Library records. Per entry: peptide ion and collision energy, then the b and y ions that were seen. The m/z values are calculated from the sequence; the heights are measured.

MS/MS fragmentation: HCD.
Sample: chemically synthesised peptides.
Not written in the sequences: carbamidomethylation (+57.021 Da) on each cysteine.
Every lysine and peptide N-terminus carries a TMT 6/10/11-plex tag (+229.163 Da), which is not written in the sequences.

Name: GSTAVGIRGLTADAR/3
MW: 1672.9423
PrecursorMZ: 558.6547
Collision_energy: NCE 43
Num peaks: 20
175.12 230 y(1)
246.16 999 y(2)
287.19 20 b(1)
361.18 10 y(3)
374.22 30 b(2)
432.22 10 y(4)
475.27 90 b(3)
486.30 30 b(8)++
514.81 10 b(9)++
533.27 20 y(5)
546.31 180 b(4)
571.35 10 b(10)++
621.87 30 b(11)++
645.38 70 b(5)
657.39 20 b(12)++
702.40 110 b(6)
703.37 80 y(7)
714.90 150 b(13)++
815.48 20 b(7)
1199.69 20 y(12)

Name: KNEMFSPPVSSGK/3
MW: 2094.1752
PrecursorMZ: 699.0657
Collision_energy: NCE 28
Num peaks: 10
415.76 100 b(3)++
450.77 999 y(7)++
481.28 100 b(4)++
520.33 100 y(3)
554.81 200 b(5)++
598.33 500 b(6)++
607.36 300 y(4)
803.48 300 y(6)
900.54 200 y(7)
1195.65 100 b(6)

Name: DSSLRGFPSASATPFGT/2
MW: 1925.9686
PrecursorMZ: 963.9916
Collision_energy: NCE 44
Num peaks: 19
120.07 160 y(1)
177.09 110 y(2)
324.16 170 y(3)
345.20 999 b(1)
421.21 310 y(4)
432.23 420 b(2)
519.26 769 b(3)
545.30 80 b(8)++
588.81 230 b(9)++
624.33 180 b(10)++
632.35 450 b(4)
667.85 340 b(11)++
703.37 120 b(12)++
753.89 40 b(13)++
788.45 140 b(5)
845.47 50 b(6)
992.54 30 b(7)
1334.69 30 b(11)
1405.73 20 b(12)

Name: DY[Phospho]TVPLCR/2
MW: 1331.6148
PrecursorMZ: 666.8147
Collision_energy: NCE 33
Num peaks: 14
175.12 759 y(1)
335.15 290 y(2)
345.20 330 b(1)
448.23 40 y(3)
545.29 829 y(4)
588.23 130 b(2)
644.35 120 y(5)
689.27 350 b(3)
745.40 40 y(6)
788.34 999 b(4)
885.40 40 b(5)
988.43 140 y(7)
998.48 230 b(6)
1158.51 110 b(7)

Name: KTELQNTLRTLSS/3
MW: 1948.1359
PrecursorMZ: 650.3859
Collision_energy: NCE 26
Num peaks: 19
106.05 189 y(1)
193.08 216 y(2)
294.22 202 b(1)++
344.74 108 b(2)++
409.26 999 b(3)++
465.80 513 b(4)++
529.83 526 b(5)++
563.31 67 y(5)
586.86 432 b(6)++
637.38 526 b(7)++
676.40 148 y(6)
693.92 148 b(8)++
771.97 81 b(9)++
777.45 135 y(7)
879.04 121 b(11)++
891.49 229 y(8)
922.55 54 b(12)++
1019.55 94 y(9)
1132.63 135 y(10)